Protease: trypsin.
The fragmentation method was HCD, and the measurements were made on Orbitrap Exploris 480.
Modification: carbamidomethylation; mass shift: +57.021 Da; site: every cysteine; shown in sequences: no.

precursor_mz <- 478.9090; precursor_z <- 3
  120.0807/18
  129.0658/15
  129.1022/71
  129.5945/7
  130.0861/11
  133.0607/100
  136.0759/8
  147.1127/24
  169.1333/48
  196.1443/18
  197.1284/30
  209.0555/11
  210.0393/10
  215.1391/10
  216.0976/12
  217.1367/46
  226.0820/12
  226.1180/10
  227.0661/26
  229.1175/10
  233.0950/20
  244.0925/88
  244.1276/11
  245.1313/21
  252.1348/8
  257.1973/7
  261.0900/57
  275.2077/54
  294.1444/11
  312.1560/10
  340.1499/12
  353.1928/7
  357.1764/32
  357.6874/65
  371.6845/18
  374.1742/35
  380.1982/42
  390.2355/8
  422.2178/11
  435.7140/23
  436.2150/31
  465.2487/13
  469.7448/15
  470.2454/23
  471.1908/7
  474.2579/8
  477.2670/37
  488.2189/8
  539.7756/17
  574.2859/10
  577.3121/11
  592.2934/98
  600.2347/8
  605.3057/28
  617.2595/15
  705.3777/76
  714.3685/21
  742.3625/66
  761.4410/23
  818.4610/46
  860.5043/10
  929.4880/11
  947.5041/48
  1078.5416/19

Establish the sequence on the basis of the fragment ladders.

The precursor ion at m/z 478.9090 carries charge 3+, so its neutral mass is 1433.705 Da.

Reading the y ions from the C-terminus, with water plus a proton (19.018) as the start:
y1 147.1127: +128.0949 = K
y2 275.2077: +128.0950 = K
y3 390.2355: +115.0278 = D
y4 477.2670: +87.0315 = S
y5 592.2934: +115.0264 = D
y6 705.3777: +113.0843 = L/I
y7 818.4610: +113.0833 = L/I
y8 947.5041: +129.0431 = E
y9 1078.5416: +131.0375 = M
From the last y ion up to MH+: 356.17 = a gap, left open

b series, read from the N-terminus, beginning at a proton (1.007):
b2 244.0925: +243.0852 = a mass that would fit D + Q, or E + N, or G + W
b3 357.1764: +113.0839 = L/I
b4 488.2189: +131.0425 = M
b5 617.2595: +129.0406 = E

The steps fix (243.0852 Da)LMELLDSDKK, where a mass stands for residues that they leave open. Leu and Ile weigh the same, so both are written L.

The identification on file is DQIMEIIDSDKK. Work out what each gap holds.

- DQ: calculated 243.086, observed 243.0852
Whole peptide: calculated 1433.707 Da, measured 1433.705.

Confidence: 0.99
Explained peaks: 147.11 is y1 | 275.21 is y2 | 390.24 is y3 | 477.27 is y4 | 592.29 is y5 | 705.38 is y6 | 353.19 is y6 2+ | 818.46 is y7 | 947.50 is y8 | 474.26 is y8 2+ | 1078.54 is y9 | 539.78 is y9 2+ | 244.09 is b2 | 357.18 is b3 | 488.22 is b4 | 617.26 is b5 | 129.10 is y1-H2O | 130.09 is y1-NH3 | 257.20 is y2-H2O | 129.59 is y2-NH3 2+ | 574.29 is y5-H2O | 929.49 is y8-H2O | 465.25 is y8-H2O 2+ | 226.08 is b2-H2O | 227.07 is b2-NH3 | 340.15 is b3-NH3 | 471.19 is b4-NH3 | 600.23 is b5-NH3 | 216.10 is a2 | 217.14 is internal-IM-CO | 229.12 is internal-ID | 233.10 is internal-ME-CO | 244.13 is internal-DK | 245.13 is internal-IM | 261.09 is internal-ME | 374.17 is internal-IME